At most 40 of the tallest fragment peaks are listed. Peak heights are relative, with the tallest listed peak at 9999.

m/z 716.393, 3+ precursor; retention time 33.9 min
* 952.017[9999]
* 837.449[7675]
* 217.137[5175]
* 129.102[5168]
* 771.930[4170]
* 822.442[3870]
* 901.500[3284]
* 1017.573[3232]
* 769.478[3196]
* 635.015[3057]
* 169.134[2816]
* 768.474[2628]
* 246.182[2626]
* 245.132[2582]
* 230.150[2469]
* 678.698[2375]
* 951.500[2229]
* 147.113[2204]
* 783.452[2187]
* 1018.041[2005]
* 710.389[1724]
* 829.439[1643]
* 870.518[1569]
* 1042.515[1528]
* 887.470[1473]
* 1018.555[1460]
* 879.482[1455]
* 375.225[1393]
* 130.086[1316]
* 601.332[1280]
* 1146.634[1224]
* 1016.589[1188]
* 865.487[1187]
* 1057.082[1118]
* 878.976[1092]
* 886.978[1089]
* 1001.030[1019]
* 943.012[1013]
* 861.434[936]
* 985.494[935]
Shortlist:
#1 IMTKMGEQVLKRLEDEVK - fairly high, 90%
Calculated mass: 2146.1490 Da | Matched intensity: 64% | Backbone bonds with an ion: 9 of 17 | Order not fixed by the main ion series: G6-L10, K11-D15
Annotated peaks: 952.017 y16²⁺, 837.449 y14²⁺, 217.137 a2, 129.102 y1-H2O, 771.930 y13²⁺, 901.500 y15²⁺, 635.015 y16³⁺, 246.182 y2, 245.132 b2, 230.150 internal TK, 678.698 y17³⁺, 951.500 b16²⁺, 147.113 y1, 710.389 precursor-H2O³⁺, 375.225 y3, 130.086 y1-NH3, 601.332 y15³⁺, 1016.589 y8, 886.978 b15²⁺, 1001.030 b17²⁺, 943.012 y16-H2O²⁺

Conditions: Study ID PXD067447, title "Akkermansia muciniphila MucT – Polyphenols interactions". Biological source: Akkermansia muciniphila ATCC BAA-835. Conditions of this sample: strain: MucT (ATCC BAA-835); material: cells; medium: basal medium; treatment: vehicle control; time: 21 h. Proteolytic enzyme: trypsin. How were the spectra acquired? On Orbitrap Exploris 480, using HCD.